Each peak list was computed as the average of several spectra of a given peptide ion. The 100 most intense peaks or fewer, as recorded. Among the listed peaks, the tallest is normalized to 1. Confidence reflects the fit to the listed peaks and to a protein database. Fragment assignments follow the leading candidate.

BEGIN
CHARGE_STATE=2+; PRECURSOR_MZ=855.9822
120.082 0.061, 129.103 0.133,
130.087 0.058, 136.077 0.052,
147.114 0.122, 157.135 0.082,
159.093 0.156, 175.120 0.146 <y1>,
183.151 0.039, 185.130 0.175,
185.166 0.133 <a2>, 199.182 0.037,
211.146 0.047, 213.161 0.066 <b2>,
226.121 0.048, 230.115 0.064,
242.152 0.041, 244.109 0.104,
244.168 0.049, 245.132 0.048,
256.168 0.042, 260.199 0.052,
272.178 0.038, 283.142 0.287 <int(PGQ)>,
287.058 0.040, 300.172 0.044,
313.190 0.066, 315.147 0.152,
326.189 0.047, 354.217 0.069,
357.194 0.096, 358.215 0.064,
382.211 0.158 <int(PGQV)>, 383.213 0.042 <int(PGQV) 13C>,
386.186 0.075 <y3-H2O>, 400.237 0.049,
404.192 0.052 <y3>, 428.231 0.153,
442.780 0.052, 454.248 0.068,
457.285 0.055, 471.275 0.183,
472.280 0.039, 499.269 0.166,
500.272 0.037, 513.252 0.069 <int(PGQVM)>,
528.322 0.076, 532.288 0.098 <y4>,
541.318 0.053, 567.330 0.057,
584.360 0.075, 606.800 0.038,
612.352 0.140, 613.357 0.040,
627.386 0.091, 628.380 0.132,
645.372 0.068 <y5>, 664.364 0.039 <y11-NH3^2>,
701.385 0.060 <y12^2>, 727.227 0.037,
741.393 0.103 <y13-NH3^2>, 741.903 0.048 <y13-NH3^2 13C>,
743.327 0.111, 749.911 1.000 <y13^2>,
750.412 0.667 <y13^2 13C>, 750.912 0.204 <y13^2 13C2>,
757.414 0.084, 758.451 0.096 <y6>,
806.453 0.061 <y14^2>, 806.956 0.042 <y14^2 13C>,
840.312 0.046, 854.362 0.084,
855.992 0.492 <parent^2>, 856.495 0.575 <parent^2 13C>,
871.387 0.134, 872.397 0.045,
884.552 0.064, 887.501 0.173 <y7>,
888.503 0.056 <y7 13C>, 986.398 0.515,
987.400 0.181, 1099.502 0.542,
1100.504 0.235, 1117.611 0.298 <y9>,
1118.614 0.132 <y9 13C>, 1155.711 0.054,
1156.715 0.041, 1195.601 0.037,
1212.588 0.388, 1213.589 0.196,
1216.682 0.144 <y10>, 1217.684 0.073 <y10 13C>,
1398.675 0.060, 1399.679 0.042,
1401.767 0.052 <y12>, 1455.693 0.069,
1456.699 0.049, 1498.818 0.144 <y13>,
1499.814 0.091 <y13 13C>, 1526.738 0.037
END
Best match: VLPGQVMVELIKNDR
Estimated confidence: very strong, 99%
Mods: none
Molecular formula: C75H131N21O22S
Monoisotopic mass: 1709.9498 Da
Share of listed intensity explained: 47%
From protein: UDP-N-acetyl-D-mannosamine dehydrogenase (wecC, P27829)
Organism: Escherichia coli
Order not shown by the fragments: G4-Q5, M7-V8, N13-D14

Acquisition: Species sampled: Escherichia coli. Peptide fragmentation: HCD.